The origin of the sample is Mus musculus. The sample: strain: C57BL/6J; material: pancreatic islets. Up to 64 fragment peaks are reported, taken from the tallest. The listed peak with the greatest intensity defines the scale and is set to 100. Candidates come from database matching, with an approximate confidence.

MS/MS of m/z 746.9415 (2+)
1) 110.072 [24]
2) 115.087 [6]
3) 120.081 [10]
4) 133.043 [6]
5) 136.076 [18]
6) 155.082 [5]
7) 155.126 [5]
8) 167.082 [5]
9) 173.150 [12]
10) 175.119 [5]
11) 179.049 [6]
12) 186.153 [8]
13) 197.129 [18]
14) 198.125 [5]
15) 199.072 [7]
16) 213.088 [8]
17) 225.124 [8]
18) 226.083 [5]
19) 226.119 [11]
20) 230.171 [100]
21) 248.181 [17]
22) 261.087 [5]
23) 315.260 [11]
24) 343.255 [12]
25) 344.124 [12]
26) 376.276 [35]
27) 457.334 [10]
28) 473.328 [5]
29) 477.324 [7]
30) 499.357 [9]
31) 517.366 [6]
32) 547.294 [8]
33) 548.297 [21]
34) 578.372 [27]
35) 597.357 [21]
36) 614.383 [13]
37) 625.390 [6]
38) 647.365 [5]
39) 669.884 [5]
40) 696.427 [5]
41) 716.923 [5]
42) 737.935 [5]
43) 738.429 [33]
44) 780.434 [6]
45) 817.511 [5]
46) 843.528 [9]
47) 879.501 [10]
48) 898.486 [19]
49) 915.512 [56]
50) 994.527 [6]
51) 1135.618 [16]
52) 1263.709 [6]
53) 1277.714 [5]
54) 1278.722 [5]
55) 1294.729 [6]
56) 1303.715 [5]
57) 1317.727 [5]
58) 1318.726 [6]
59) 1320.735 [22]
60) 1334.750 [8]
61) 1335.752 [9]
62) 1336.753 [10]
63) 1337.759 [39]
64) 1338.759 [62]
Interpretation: (+229.16)-IRN(+0.98)VSDTTK(+229.16)
Est. probability: 99%
Alternative assignments: none
Modifications: a TMT 6/10/11-plex tag on the N-terminus, deamidation on N3 and a TMT 6/10/11-plex tag on K9; Chemical formula: C58[13C]8H115N15[15N]2O21; Explained intensity: 43%; Backbone bonds with an ion: 7 of 8; Protein's organism: Mus musculus; Observed mass: 1491.868 Da; Residues whose order the peaks leave open: S5-D6
Peaks accounted for: 376.28 y1, 477.32 y2, 578.37 y3, 780.43 y5, 879.50 y6, 994.53 y7, 343.26 b1, 499.36 b2, 614.38 b3, 915.51 b6, 597.36 b3-NH3, 696.43 b4-NH3, 898.49 b6-NH3, 315.26 a1, 737.94 precursor-H2O(2+), 738.43 precursor-NH3(2+), 230.17 whole tag